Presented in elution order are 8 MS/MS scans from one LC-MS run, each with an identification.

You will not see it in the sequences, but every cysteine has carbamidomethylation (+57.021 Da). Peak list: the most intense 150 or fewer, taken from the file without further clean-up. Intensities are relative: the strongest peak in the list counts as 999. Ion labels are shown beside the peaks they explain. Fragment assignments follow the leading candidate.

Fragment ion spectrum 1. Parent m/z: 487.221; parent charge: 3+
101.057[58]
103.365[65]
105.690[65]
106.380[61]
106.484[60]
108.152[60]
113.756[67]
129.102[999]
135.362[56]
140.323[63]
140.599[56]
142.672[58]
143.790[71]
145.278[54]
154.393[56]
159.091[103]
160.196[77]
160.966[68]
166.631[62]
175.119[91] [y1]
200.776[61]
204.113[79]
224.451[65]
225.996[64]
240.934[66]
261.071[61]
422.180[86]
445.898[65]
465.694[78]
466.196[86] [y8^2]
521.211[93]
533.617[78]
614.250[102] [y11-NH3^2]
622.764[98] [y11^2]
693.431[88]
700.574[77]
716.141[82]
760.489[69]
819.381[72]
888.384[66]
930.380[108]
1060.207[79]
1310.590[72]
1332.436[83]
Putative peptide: KSSPENADNNNNR
ID confidence: 0.90
Calculated monoisotopic mass: 1458.6447 Da
Share of listed intensity explained: 9%
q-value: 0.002
Protein: Glutaredoxin domain-containing protein (LOC100802583, I1LCK1)
Observed mass: 1458.641 Da

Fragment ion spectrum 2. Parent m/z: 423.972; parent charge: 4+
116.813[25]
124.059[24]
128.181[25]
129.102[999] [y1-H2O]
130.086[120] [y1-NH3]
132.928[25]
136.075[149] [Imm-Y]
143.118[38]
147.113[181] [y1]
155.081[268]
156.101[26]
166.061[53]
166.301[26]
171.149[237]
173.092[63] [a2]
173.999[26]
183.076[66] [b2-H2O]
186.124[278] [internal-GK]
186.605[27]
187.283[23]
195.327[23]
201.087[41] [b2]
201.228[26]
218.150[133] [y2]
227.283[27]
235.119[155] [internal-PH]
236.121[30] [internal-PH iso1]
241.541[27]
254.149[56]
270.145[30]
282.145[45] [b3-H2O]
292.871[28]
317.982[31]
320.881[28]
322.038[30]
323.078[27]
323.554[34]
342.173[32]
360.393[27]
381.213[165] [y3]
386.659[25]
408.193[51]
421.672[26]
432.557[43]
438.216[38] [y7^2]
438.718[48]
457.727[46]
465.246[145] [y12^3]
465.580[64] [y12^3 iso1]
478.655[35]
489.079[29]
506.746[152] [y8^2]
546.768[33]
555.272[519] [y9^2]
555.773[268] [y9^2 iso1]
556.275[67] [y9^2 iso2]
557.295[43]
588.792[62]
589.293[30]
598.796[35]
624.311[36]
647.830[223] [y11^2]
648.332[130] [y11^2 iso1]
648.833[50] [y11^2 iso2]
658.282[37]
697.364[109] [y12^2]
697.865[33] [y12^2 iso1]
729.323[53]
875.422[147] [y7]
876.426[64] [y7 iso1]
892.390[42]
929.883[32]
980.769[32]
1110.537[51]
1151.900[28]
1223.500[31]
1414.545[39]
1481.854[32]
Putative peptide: EAVVGKPHHEEVYAK
ID confidence: 0.99
Calculated monoisotopic mass: 1691.8631 Da
Share of listed intensity explained: 67%
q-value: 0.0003
Observed mass: 1691.859 Da

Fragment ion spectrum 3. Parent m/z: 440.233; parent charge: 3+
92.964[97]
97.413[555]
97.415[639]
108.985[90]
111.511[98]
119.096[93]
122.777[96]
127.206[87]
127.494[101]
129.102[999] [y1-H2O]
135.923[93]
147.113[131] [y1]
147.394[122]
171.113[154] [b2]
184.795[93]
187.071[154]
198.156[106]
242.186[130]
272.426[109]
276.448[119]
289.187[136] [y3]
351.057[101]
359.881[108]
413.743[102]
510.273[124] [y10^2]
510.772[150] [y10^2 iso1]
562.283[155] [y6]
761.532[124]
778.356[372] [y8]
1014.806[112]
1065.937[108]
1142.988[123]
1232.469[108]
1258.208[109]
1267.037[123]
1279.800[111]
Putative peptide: LGELKDTASDAAK
ID confidence: 0.99
Calculated monoisotopic mass: 1317.6776 Da
Share of listed intensity explained: 36%
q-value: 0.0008
Observed mass: 1317.677 Da

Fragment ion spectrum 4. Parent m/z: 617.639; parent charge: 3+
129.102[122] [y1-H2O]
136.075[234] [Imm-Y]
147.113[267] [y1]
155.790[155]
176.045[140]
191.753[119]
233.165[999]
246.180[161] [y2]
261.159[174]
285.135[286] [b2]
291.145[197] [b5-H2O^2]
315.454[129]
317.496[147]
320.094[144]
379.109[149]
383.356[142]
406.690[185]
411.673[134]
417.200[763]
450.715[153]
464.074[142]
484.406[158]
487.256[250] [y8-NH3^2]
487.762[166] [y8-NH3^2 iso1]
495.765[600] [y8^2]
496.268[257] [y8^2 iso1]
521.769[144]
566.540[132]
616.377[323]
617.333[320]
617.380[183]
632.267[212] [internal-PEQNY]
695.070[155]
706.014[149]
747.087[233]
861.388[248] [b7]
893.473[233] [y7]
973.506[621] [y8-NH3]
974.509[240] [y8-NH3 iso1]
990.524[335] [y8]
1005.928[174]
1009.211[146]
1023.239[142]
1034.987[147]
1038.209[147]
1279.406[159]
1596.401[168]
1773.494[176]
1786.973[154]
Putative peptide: HFKGEDFPEQNYIVK
ID confidence: 0.90
Calculated monoisotopic mass: 1849.8999 Da
Share of listed intensity explained: 39%
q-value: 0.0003
Observed mass: 1849.895 Da

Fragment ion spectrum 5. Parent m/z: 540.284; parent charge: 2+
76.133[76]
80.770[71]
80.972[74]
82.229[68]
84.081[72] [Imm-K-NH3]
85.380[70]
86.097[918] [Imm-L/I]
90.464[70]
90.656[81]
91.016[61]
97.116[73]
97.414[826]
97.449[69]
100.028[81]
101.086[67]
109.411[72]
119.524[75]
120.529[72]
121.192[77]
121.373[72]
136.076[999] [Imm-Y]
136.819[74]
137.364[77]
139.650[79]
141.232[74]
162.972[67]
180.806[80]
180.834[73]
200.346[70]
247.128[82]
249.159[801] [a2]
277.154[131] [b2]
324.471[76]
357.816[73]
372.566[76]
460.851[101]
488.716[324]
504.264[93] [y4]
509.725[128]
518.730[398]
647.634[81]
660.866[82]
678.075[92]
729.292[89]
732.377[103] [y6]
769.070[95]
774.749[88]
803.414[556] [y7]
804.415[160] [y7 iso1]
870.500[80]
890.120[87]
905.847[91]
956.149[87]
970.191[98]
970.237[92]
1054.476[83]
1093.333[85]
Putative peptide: LYALDDELK
ID confidence: 0.90
Calculated monoisotopic mass: 1078.5546 Da
Share of listed intensity explained: 43%
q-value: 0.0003
Observed mass: 1078.553 Da

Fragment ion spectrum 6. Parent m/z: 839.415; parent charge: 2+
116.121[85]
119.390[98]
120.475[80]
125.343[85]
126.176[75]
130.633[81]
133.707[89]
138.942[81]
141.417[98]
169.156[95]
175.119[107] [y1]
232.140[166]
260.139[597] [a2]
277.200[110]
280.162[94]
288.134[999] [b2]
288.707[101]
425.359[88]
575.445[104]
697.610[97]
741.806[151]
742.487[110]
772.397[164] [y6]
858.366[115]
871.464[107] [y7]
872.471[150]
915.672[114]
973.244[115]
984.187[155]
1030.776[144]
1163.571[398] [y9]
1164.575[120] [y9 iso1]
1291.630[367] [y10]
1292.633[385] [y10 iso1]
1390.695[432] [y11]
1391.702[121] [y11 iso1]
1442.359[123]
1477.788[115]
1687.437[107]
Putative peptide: TWVQEYVSLYYAR
ID confidence: 0.99
Calculated monoisotopic mass: 1676.8199 Da
Share of listed intensity explained: 56%
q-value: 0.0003
Observed mass: 1676.815 Da

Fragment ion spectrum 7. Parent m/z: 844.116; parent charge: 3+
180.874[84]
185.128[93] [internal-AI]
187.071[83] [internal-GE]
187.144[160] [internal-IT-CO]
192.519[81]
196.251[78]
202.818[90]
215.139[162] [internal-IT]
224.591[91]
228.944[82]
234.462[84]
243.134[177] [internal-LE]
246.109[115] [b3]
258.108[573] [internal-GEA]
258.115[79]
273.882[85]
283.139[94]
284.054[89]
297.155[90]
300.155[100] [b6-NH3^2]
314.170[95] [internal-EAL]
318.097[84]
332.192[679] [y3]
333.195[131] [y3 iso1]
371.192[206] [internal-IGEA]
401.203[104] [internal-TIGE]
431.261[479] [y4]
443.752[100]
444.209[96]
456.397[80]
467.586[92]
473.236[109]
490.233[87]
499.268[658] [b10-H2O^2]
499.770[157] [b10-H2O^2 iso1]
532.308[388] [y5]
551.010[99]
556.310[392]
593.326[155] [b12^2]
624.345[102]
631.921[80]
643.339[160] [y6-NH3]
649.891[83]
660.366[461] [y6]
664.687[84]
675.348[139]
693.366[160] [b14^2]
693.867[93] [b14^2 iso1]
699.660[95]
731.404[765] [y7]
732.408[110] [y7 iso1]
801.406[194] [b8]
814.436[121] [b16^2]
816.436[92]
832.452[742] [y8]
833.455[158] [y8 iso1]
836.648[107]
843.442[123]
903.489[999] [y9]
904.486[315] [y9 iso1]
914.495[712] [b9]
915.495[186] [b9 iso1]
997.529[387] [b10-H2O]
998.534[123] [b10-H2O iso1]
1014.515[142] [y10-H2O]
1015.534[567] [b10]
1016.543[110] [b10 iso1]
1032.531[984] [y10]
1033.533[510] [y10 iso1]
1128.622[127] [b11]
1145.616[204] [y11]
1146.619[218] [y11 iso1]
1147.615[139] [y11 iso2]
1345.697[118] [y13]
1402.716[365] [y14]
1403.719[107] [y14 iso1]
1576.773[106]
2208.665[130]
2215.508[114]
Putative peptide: SSAIKENAITIGEALEATAQTVGQK
ID confidence: 0.99
Calculated monoisotopic mass: 2529.3286 Da
Share of listed intensity explained: 80%
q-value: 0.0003
Observed mass: 2529.326 Da

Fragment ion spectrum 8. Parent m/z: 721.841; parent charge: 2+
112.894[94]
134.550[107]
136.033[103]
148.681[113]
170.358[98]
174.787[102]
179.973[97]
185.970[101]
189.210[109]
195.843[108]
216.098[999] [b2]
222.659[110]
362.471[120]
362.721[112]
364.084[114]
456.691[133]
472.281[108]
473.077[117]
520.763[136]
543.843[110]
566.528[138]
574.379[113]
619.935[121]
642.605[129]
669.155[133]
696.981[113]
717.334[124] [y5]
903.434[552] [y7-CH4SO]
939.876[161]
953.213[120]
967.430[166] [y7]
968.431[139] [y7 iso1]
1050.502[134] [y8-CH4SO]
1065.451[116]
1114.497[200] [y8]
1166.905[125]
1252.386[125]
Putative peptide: TNIFSYFFM[+15.9949]TR
ID confidence: 0.90
Calculated monoisotopic mass: 1441.6700 Da
Share of listed intensity explained: 40%
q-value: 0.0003
Observed mass: 1441.667 Da

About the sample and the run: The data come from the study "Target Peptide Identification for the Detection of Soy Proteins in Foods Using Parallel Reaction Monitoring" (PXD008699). The sample material stems from Glycine max. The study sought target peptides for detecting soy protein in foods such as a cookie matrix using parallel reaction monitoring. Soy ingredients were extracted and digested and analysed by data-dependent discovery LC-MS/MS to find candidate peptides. The protease here was trypsin. Acquisition: HCD on Q Exactive.